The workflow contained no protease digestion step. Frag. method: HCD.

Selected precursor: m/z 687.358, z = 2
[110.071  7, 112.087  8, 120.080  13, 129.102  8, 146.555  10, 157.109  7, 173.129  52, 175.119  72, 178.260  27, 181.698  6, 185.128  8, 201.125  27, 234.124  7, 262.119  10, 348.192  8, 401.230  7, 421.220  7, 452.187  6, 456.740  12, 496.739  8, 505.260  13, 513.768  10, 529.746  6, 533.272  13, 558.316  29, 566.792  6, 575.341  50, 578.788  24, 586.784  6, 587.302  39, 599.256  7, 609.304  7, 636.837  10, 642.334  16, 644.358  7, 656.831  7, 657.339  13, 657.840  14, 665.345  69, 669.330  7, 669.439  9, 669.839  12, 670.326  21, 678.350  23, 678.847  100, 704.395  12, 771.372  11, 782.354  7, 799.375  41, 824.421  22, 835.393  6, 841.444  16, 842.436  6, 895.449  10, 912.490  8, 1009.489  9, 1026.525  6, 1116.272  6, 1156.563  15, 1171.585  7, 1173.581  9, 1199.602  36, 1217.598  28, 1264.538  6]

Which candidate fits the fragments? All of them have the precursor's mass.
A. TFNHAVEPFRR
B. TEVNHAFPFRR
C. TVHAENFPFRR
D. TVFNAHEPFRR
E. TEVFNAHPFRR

Option D: TVFNAHEPFRR. Matching b and y ions: 7 for A, 5 for B, 8 for C, 18 for D and 5 for E.

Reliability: confident
Fragment ions: 110.071 -> Imm-H; 112.087 -> Imm-R-NH3; 120.080 -> Imm-F; 157.109 -> y1-H2O+; 173.129 -> a2+; 175.119 -> y1+; 201.125 -> b2+; 234.124 -> int. FN-CO; 262.119 -> int. FN; 348.192 -> b3+; 401.230 -> int. PFR; 421.220 -> y6++; 452.187 -> int. NAHE; 456.740 -> y7++; 505.260 -> y8-NH3++; 513.768 -> y8++; 533.272 -> b5+; 558.316 -> y4-NH3+; 575.341 -> y4+; 578.788 -> y9-NH3++; 587.302 -> y9++; 636.837 -> y10++; 642.334 -> a6+; 670.326 -> b6+; 678.350 -> p-H2O++; 678.847 -> p-NH3++; 704.395 -> y5+; 782.354 -> b7-NH3+; 799.375 -> b7+; 824.421 -> y6-NH3+; 841.444 -> y6+; 895.449 -> y7-NH3+; 912.490 -> y7+; 1009.489 -> y8-NH3+; 1026.525 -> y8+; 1156.563 -> y9-NH3+; 1173.581 -> y9+; 1199.602 -> b10+